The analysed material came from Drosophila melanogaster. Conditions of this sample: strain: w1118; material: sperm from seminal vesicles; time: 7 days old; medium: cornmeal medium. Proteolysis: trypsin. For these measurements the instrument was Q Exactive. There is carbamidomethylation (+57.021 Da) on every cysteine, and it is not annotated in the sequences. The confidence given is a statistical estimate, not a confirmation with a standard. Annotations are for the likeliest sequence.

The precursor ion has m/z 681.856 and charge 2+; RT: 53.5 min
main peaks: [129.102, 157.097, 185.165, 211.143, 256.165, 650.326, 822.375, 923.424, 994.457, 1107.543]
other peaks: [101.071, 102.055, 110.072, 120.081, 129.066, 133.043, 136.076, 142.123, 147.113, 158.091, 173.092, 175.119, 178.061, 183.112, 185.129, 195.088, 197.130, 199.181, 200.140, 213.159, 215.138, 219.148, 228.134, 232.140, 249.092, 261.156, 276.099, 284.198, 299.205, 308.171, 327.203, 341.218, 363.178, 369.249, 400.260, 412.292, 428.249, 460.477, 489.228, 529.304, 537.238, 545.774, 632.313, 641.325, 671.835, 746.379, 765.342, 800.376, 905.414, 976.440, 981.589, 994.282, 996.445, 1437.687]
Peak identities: 175.119 = y1+ +R; 232.140 = y2+ +G; 363.178 = y3+ +M; 650.326 = y6+ +STV; 822.375 = y8+ +GD; 923.424 = y9+ +T; 994.457 = y10+ +A; 1107.543 = y11+ +I; 157.097 = b2+ +GV; 256.165 = b3+ +V; 369.249 = b4+ +I; 158.091 = y1-NH3+; 632.313 = y6-H2O+; 905.414 = y9-H2O+; 129.102 = a2+; 173.092 = internal AT; 185.129 = internal IA; 185.165 = internal VI-CO; 213.159 = internal VI; 284.198 = internal VIA
Proposed peptide: GVVIATGDSTVMGR, firm
Calculated monoisotopic mass: 1361.6973 Da
Share of listed intensity explained: 70%
Taxon: Drosophila melanogaster
Neutral mass: 1361.697 Da
Order not shown by the fragments: G1-V2, G7-D8, S9-V11